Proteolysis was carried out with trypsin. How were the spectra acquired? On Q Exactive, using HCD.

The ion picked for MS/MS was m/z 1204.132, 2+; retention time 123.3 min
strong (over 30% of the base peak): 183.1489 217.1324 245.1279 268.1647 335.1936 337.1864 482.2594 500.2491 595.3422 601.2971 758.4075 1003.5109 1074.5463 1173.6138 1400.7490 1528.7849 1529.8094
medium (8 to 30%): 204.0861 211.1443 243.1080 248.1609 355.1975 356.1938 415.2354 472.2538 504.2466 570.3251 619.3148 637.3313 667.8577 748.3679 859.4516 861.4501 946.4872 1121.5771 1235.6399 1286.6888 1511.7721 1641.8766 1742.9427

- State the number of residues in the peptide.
  It has 22 residues.

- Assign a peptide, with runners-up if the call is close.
  FPLGSYTIQNIVAGSTYLFSTK [0.99]

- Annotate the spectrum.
  * 183.1489 = int(PL-CO)
* 211.1443 = int(PL)
* 217.1324 = a2
* 243.1080 = int(QN)
* 245.1279 = b2
* 248.1609 = y2
* 268.1647 = int(PLG)
* 335.1936 = y3
* 355.1975 = int(PLGS)
* 356.1938 = int(IQN)
* 415.2354 = b4
* 482.2594 = y4
* 595.3422 = y5
* 748.3679 = b7-H2O
* 758.4075 = y6
* 859.4516 = y7
* 861.4501 = b8-H2O
* 946.4872 = y8
* 1003.5109 = y9
* 1074.5463 = y10
* 1121.5771 = b10
* 1173.6138 = y11
* 1286.6888 = y12
* 1400.7490 = y13
* 1511.7721 = y14-NH3
* 1528.7849 = y14
* 1641.8766 = y15
* 1742.9427 = y16

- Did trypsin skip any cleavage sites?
  No site was missed.

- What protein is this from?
  Leucyl-cystinyl aminopeptidase (LNPEP, Q9UIQ6), residues 956 to 977.

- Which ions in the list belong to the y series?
  y2, y3, y4, y5, y6, y7, y8, y9, y10, y11, y12, y13, y14, y15 and y16.